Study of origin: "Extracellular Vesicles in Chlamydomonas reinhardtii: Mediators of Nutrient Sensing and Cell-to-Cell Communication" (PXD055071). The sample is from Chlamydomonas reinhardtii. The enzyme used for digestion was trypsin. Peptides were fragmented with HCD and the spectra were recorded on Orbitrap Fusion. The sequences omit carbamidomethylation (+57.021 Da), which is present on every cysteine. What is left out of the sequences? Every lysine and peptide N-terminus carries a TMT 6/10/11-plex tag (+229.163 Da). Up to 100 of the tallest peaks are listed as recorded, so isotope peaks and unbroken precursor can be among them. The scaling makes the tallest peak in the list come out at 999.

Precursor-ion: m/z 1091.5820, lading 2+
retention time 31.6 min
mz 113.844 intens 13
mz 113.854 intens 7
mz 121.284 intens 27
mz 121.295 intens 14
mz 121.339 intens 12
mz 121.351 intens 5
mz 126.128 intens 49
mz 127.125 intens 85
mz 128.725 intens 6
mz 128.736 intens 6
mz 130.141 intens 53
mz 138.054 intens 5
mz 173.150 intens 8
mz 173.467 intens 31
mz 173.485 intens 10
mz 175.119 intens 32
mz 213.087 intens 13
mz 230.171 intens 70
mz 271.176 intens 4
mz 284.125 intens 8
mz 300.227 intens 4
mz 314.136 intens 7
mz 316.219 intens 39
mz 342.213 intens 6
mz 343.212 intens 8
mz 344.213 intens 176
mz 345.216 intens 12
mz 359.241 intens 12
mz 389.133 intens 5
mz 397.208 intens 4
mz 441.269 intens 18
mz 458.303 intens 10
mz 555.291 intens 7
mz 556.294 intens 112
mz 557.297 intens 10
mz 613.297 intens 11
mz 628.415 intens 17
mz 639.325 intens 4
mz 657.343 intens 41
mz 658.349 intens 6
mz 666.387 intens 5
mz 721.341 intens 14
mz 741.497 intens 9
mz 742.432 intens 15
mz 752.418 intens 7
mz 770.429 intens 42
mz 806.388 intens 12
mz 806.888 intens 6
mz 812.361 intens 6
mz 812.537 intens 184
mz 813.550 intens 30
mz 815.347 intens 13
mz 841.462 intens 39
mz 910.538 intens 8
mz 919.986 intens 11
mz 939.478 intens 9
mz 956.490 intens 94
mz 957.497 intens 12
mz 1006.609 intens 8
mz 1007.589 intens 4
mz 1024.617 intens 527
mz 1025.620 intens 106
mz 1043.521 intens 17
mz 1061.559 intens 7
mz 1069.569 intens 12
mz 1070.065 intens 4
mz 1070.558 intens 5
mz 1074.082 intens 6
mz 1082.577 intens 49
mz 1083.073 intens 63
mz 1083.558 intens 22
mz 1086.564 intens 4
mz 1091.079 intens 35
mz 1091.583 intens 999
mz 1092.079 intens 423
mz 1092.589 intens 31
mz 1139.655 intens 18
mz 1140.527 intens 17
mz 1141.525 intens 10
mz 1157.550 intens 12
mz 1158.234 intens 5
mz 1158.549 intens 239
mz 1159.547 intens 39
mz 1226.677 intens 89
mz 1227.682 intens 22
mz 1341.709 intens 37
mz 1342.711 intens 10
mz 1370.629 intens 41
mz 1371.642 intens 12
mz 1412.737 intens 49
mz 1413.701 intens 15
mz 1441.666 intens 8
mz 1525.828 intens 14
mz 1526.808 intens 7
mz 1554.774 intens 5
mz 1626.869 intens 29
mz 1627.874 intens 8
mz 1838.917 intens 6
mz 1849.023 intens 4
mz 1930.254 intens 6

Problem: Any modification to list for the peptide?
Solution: No, there is none to report.

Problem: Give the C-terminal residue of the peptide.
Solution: Arginine, written R.

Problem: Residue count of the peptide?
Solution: Residues: 19.

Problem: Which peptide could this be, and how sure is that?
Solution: NPDTLADSDPDALGLVALR
Certainty: 99%

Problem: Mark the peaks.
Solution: 175.119 (y1), 359.241 (y3), 628.415 (y6), 741.497 (y7), 812.537 (y8), 1024.617 (y10), 1226.677 (y12), 1341.709 (y13), 1412.737 (y14), 1525.828 (y15), 1626.869 (y16), 919.986 (y18++), 344.213 (b1), 441.269 (b2), 556.294 (b3), 657.343 (b4), 770.429 (b5), 841.462 (b6), 956.490 (b7), 1043.521 (b8), 1158.549 (b9), 1370.629 (b11), 1441.666 (b12), 271.176 (y2-NH3), 342.213 (y3-NH3), 910.538 (y9-NH3), 1006.609 (y10-H2O), 1007.589 (y10-NH3), 639.325 (b4-H2O), 752.418 (b5-H2O), 316.219 (a1), 742.432 (a5), 1082.577 (precursor-H2O++), 1091.583 (precursor++), 213.087 (internal PD), 284.125 (internal PDA), 314.136 (internal PDT), 389.133 (internal ADSD), 397.208 (internal PDAL), 230.171 (cleaved tag), 126.128 (reporter ion), 127.125 (reporter ion), 130.141 (reporter ion), 345.216 (b1 iso1), 557.297 (b3 iso1), 658.349 (b4 iso1), 957.497 (b7 iso1), 1025.620 (y10 iso1), 1083.073 (precursor-H2O++ iso1), 1092.079 (precursor++ iso1), 1092.589 (precursor++ iso2), 1159.547 (b9 iso1), 1227.682 (y12 iso1), 1342.711 (y13 iso1), 1371.642 (b11 iso1), 1627.874 (y16 iso1)

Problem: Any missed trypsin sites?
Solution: The peptide contains none.

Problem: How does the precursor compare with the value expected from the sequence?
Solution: Theory gives m/z 1091.5813; the error is then +0.7 ppm.

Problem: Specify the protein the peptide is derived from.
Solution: Chitinase (CHLRE_10g458350v5, A0A2K3DBP7), residues 4287 to 4305.